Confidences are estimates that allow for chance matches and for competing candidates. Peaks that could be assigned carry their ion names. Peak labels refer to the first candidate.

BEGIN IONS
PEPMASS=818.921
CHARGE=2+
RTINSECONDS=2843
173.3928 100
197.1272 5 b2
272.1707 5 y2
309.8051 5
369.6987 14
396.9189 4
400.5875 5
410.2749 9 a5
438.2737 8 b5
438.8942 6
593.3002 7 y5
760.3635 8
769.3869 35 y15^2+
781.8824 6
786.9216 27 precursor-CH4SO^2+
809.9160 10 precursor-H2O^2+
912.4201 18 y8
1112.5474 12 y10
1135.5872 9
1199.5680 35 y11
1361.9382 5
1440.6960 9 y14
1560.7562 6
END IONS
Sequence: VPAGISSLTM[+15.9949]AYSAPR
How sure: highly likely
PTMs: oxidation on M10
Formula: C71H117N19O23S
Calculated monoisotopic mass: 1635.8290 Da
Cleavages seen: 7 of 15
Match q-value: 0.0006
Order not shown by the fragments: A3-I5, S7-L8, T9-A11, Y12-A14, P15-R16

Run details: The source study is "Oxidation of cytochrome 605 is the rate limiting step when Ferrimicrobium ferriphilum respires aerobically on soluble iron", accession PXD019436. The sample was prepared from Ferrimicrobium acidiphilum DSM 19497. Recorded for this sample: run type: fraction series; strain: DSM 19497; material: cells; fraction: basic reverse phase fraction 12. Proteolytic enzyme: trypsin. Acquired on Orbitrap Fusion with HCD.